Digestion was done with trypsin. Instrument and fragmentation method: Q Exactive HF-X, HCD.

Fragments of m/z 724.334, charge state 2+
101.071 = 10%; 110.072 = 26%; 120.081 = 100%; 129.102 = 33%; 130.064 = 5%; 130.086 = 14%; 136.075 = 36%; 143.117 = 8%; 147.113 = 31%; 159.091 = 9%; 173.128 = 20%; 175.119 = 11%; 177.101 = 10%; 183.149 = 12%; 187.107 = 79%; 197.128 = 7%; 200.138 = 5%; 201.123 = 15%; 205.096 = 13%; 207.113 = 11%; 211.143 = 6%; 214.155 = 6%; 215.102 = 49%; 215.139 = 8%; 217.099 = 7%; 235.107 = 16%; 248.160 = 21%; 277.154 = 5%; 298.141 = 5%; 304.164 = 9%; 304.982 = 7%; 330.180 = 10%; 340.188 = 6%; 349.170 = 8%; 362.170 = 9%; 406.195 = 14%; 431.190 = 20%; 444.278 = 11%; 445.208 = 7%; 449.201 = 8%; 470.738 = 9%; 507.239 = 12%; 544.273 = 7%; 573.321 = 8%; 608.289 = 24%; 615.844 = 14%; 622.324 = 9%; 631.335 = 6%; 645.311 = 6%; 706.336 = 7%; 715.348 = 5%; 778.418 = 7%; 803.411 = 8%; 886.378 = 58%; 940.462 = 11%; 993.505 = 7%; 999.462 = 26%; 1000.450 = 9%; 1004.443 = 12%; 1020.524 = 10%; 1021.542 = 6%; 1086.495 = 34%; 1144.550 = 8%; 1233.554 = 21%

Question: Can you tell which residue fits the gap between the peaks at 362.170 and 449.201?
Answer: The distance between the peaks is 87.031, which fits the residue mass of serine (S), 87.032.

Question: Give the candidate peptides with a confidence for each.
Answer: DVFSLYDTTGSDK
Conf.: confident

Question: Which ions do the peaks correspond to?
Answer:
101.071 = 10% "n/a"; 110.072 = 26% "n/a"; 120.081 = 100% "imm(F)"; 129.102 = 33% "y1-H2O"; 130.064 = 5% "n/a"; 130.086 = 14% "y1-NH3"; 136.075 = 36% "imm(Y)"; 143.117 = 8% "n/a"; 147.113 = 31% "y1"; 159.091 = 9% "n/a"; 173.128 = 20% "int SL-CO"; 175.119 = 11% "n/a"; 177.101 = 10% "n/a"; 183.149 = 12% "n/a"; 187.107 = 79% "a2"; 197.128 = 7% "n/a"; 200.138 = 5% "n/a"; 201.123 = 15% "int SL"; 205.096 = 13% "n/a"; 207.113 = 11% "int FS-CO"; 211.143 = 6% "n/a"; 214.155 = 6% "n/a"; 215.102 = 49% "b2"; 215.139 = 8% "n/a"; 217.099 = 7% "int FS-H2O"; 235.107 = 16% "int FS"; 248.160 = 21% "n/a"; 277.154 = 5% "int LY"; 298.141 = 5% "n/a"; 304.164 = 9% "n/a"; 304.982 = 7% "n/a"; 330.180 = 10% "n/a"; 340.188 = 6% "n/a"; 349.170 = 8% "y3"; 362.170 = 9% "b3"; 406.195 = 14% "y4"; 431.190 = 20% "b4-H2O"; 444.278 = 11% "n/a"; 445.208 = 7% "n/a"; 449.201 = 8% "b4"; 470.738 = 9% "n/a"; 507.239 = 12% "y5"; 544.273 = 7% "b5-H2O"; 573.321 = 8% "n/a"; 608.289 = 24% "y6"; 615.844 = 14% "n/a"; 622.324 = 9% "n/a"; 631.335 = 6% "n/a"; 645.311 = 6% "n/a"; 706.336 = 7% "n/a"; 715.348 = 5% "n/a"; 778.418 = 7% "n/a"; 803.411 = 8% "n/a"; 886.378 = 58% "y8"; 940.462 = 11% "n/a"; 993.505 = 7% "n/a"; 999.462 = 26% "y9"; 1000.450 = 9% "n/a"; 1004.443 = 12% "n/a"; 1020.524 = 10% "n/a"; 1021.542 = 6% "n/a"; 1086.495 = 34% "y10"; 1144.550 = 8% "n/a"; 1233.554 = 21% "y11"

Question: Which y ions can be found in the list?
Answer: y1, y3, y4, y5, y6, y8, y9, y10 and y11.

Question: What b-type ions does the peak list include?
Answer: b2, b3 and b4.

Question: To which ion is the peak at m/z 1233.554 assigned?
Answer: The signal at m/z 1233.554 is annotated y11: the last 11 residues (FSLYDTTGSDK), charge 1+.